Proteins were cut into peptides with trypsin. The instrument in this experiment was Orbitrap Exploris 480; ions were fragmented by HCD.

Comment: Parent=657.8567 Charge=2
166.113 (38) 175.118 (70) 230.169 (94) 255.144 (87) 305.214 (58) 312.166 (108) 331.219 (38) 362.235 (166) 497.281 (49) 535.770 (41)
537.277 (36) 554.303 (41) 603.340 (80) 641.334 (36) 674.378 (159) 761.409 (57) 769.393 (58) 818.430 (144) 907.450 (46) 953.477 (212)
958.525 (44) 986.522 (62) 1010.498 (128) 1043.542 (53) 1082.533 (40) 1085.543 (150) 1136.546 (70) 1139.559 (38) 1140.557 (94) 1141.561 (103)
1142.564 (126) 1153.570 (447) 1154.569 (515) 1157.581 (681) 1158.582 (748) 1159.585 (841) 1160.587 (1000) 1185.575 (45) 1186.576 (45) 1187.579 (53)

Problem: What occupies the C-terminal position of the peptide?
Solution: R, arginine.

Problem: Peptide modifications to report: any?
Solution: Yes, the peptide has a TMTpro tag on the N-terminus.

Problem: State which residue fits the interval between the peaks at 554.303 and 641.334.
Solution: Gap 87.031: serine (S), residue mass 87.032.

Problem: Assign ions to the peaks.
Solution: 175.12 is y_1 +R, 497.28 is y_5, 554.30 is y_6 +G, 641.33 is y_7 +S, 769.39 is y_9 +GA, 953.48 is y_11 +PS, 362.24 is b_1 +(tmtpro)-G, 603.34 is b_4 +PSG, 674.38 is b_5 +A, 761.41 is b_6 +S, 818.43 is b_7 +G, 986.52 is b_9 +PA, 1043.54 is b_10 +G, 255.14 is y_2-NH3, 312.17 is y_3-NH3, 537.28 is y_6-NH3, 958.53 is a_9, 305.21 is whole tag

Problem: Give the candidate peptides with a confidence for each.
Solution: (tmtpro)-GPSGASGPAGPR (almost certain)

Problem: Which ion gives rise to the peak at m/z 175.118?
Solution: At m/z 175.118 the ion is y_1, which denotes the last residue (R), charge 1+.

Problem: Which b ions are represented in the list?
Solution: b1, b4, b5, b6, b7, b9 and b10.